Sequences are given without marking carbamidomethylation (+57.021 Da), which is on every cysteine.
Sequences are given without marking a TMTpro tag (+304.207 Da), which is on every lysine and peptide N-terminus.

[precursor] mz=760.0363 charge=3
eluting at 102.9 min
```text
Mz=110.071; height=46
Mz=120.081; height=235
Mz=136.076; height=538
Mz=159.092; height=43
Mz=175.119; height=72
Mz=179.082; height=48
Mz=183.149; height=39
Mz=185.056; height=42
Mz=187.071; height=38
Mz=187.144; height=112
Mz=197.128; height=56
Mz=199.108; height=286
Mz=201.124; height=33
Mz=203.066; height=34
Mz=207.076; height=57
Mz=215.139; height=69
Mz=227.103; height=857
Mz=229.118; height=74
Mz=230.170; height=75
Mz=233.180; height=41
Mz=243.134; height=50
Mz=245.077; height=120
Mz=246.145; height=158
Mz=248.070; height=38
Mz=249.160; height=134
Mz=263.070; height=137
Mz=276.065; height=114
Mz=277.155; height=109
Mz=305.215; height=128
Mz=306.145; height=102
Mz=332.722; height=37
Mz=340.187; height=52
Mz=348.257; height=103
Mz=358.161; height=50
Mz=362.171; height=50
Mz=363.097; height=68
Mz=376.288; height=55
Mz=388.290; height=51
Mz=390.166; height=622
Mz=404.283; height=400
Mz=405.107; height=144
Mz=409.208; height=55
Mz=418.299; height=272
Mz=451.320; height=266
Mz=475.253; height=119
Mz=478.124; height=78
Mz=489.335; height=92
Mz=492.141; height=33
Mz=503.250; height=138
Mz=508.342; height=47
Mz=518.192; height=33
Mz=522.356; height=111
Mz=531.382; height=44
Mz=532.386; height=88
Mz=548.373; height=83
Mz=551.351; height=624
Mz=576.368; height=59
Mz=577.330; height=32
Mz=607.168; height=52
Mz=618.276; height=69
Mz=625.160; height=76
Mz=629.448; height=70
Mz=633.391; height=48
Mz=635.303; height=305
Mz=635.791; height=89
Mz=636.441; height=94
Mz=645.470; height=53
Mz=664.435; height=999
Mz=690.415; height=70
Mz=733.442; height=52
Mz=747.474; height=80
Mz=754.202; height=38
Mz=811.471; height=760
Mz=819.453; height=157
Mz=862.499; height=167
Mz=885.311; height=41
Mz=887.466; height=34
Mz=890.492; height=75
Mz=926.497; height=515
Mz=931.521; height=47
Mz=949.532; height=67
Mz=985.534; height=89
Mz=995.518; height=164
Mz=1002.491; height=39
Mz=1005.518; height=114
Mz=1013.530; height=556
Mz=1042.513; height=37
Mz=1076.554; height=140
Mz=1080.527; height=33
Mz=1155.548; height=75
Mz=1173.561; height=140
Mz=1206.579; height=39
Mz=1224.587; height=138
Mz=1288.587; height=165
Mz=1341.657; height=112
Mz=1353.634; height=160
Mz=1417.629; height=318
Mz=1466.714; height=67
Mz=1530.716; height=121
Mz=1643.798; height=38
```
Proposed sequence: VFIM(ox)DSCDELIPEYLN
Chance of being right: 99%
Elemental formula: C95[13C]7H157N19[15N]2O33S2
From protein: Heat shock protein HSP 90-beta (Hsp90ab1, P34058)
Position in protein: 360-375
Species: Rattus norvegicus
Precursor neutral mass: 2277.087 Da
Order not fixed by the main ion series: P12-E13, L15-N16
Ion assignments: 246.145 (y2) | 409.208 (y3) | 635.303 (y5) | 404.283 (b1) | 551.351 (b2) | 664.435 (b3) | 811.471 (b4) | 926.497 (b5) | 1013.530 (b6) | 1173.561 (b7) | 1288.587 (b8) | 1417.629 (b9) | 1530.716 (b10) | 1643.798 (b11) | 229.118 (y2-NH3) | 618.276 (y5-NH3) | 747.474 (b4-CH4SO) | 862.499 (b5-CH4SO) | 949.532 (b6-CH4SO) | 995.518 (b6-H2O) | 1155.548 (b7-H2O) | 1224.587 (b8-CH4SO) | 1353.634 (b9-CH4SO) | 1466.714 (b10-CH4SO) | 376.288 (a1) | 636.441 (a3) | 985.534 (a6) | 185.056 (int DS-H2O) | 199.108 (int PE-CO) | 203.066 (int DS) | 215.139 (int EL-CO) | 227.103 (int PE) | 243.134 (int EL) | 245.077 (int DE) | 248.070 (int SC) | 249.160 (int YL-CO) | 263.070 (int M(ox)D) | 276.065 (int CD) | 277.155 (int YL) | 340.187 (int IPE) | 358.161 (int DEL) | 363.097 (int DSC) | 390.166 (int PEY) | 405.107 (int CDE) | 478.124 (int DSCD) | 492.141 (int SCDE) | 503.250 (int IPEY) | 518.192 (int CDEL) | 120.081 (immonium F) | 136.076 (immonium Y) | 305.215 (tag ion)

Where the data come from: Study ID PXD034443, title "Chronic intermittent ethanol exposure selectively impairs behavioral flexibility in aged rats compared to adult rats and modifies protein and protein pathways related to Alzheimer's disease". Sample source (organism): Rattus norvegicus. The sample: material: hippocampus; time: young adult (8 weeks old at start); tmt mix: ethanol gavage and water gavage rats; fraction: 18. The proteins underwent trypsin digestion. Mass spectrometer: Q Exactive HF.